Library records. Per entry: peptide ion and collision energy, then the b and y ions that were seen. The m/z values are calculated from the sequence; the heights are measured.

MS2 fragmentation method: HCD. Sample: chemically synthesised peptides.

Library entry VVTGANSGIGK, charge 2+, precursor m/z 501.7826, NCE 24
199.144	36	b2
204.134	3	y2
300.192	5	b3
402.714	22	y9^2+
452.248	4	y10^2+
461.272	1	y5
575.315	4	y6
646.352	4	y7
703.373	17	y8
804.421	100	y9
903.489	4	y10

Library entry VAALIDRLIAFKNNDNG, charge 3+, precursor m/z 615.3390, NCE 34
171.113	100	b2
190.082	6	y2
242.150	45	b3
305.109	5	y3
355.234	6	b4
370.227	3	b7^2+
419.152	3	y4
533.195	7	y5
631.336	6	y11^2+
661.290	19	y6
688.849	9	y12^2+
739.446	11	b7
745.392	28	y13^2+
801.934	16	y14^2+
808.358	14	y7
827.967	4	b15^2+
837.452	47	y15^2+
852.530	12	b8
872.971	28	y16^2+
879.396	18	y8

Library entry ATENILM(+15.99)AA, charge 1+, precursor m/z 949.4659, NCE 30
173.092	14	b2
308.127	43	y3
416.178	81	b4
421.212	42	y4
529.262	100	b5
642.346	33	b6

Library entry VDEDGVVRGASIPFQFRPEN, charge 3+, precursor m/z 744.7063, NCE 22
133.061	13	y1
215.103	6	b2
262.103	13	y2
344.145	2	b3
359.156	1	y3
459.172	2	b4
499.749	2	b10^2+
515.257	2	y4
517.756	100	y8^2+
543.265	10	b11^2+
574.298	2	y9^2+
599.807	17	b12^2+
615.262	1	b6
648.333	1	b13^2+
662.326	7	y5
721.867	1	b14^2+
759.894	2	y13^2+
790.384	6	y6
809.428	5	y14^2+
858.963	1	y15^2+
887.473	5	y16^2+
937.481	8	b17^2+
944.987	8	y17^2+
1009.508	12	y18^2+
1034.505	58	y8
1067.022	5	y19^2+
1085.522	11	b11
1198.606	30	b12

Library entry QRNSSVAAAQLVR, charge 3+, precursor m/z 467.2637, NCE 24
175.119	12	y1
258.169	6	y4^2+
274.187	22	y2
287.141	20	b5^2+
293.687	12	y5^2+
329.206	10	y6^2+
336.675	20	b6^2+
364.724	14	y7^2+
372.193	31	b7^2+
387.271	38	y3
407.712	25	b8^2+
443.230	11	b9^2+
486.242	3	b4
507.260	9	b10^2+
515.330	74	y4
563.802	7	b11^2+
573.274	58	b5
586.367	98	y5
657.404	100	y6
672.342	73	b6
728.441	95	y7
743.379	43	b7
814.417	19	b8
827.510	7	y8
885.454	4	b9
1013.512	2	b10

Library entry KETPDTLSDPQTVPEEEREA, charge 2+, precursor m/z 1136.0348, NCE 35
258.145	9	b2
359.193	23	b3
375.199	11	y3
456.245	1	b4
504.241	17	y4
571.272	13	b5
633.284	11	y5
672.320	3	b6
762.326	2	y6
785.404	7	b7
859.379	100	y7
872.436	4	b8
956.942	2	y17^2+
958.448	13	y8
987.463	29	b9
1007.466	2	y18^2+
1059.495	11	y9
1187.554	2	y10
1212.574	1	b11
1284.607	87	y11
1399.634	3	y12
1412.690	2	b13
1486.666	3	y13

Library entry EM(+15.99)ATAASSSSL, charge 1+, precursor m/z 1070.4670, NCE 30
277.085	100	b2
348.122	85	b3
449.170	76	b4
520.207	66	b5
551.267	34	y6
591.244	90	b6
678.276	39	b7

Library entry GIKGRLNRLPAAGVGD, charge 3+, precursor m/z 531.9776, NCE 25
134.045	21	y1
191.066	51	y2
290.135	3	y3
588.870	3	b11^2+
624.388	10	b12^2+
648.363	8	y13^2+
652.899	46	b13^2+
702.433	100	b14^2+
712.410	13	y14^2+
730.944	31	b15^2+

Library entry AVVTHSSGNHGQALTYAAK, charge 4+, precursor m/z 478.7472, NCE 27
147.113	5	y1
171.113	17	b2
218.150	3	y2
289.187	2	y3
452.250	3	y4
514.587	40	y15^3+
530.283	2	y10^2+
548.269	25	y16^3+
553.298	6	y5
581.292	100	y17^3+
588.281	4	b12^2+
614.315	17	y18^3+
615.815	2	y12^2+
623.800	8	b13^2+
659.331	6	y13^2+
666.382	2	y6
680.342	1	b14^2+
702.847	23	y14^2+
737.419	5	y7
771.376	11	y15^2+
821.900	4	y16^2+
865.478	3	y8
922.499	6	y9

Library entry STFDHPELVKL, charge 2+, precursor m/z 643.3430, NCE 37
132.102	9	y1
189.087	27	b2
260.197	89	y2
336.155	2	b3
359.265	9	y3
407.672	2	b7^2+
418.255	3	y7^2+
451.182	9	b4
472.349	4	y4
577.796	2	b10^2+
588.241	100	b5
601.392	3	y5
685.294	9	b6
698.445	23	y6
814.337	87	b7
835.504	8	y7
927.421	96	b8
950.531	6	y8
1026.489	38	b9
1097.599	6	y9

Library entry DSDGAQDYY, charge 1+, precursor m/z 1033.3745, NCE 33
182.081	23	y1
203.066	39	b2
318.093	19	b3
345.145	35	y2
375.115	50	b4
446.152	100	b5
574.210	28	b6
588.230	5	y4
689.237	30	b7
852.301	6	b8

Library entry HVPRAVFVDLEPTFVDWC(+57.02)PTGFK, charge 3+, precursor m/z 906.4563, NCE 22
147.113	3	y1
237.135	16	b2
453.769	3	b8^2+
511.283	10	b9^2+
549.303	9	y5
567.825	17	b10^2+
628.792	3	y10^2+
632.346	100	b11^2+
680.872	4	b12^2+
709.334	7	y6
727.842	72	y12^2+
731.396	11	b13^2+
792.364	5	y13^2+
804.930	12	b14^2+
854.464	21	b15^2+
895.413	14	y7
911.978	11	b16^2+
1005.018	6	b17^2+
1010.440	19	y8
1021.558	3	b9
1085.033	8	b18^2+
1109.508	16	y9
1134.642	5	b10
1184.083	2	b20^2+
1241.117	11	y21^2+
1256.577	7	y10
1263.684	40	b11
1286.128	3	b22^2+
1357.625	3	y11
1454.677	34	y12
1583.720	2	y13

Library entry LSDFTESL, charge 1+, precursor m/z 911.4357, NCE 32
132.102	8	y1
201.123	23	b2
219.134	31	y2
316.150	100	b3
348.177	5	y3
449.224	6	y4
463.219	13	b4
564.266	18	b5
596.293	2	y5
693.309	13	b6
780.341	5	b7

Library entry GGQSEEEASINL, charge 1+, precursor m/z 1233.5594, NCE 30
330.141	82	b4
459.183	100	b5
588.226	66	b6
717.269	67	b7
788.306	90	b8
875.338	83	b9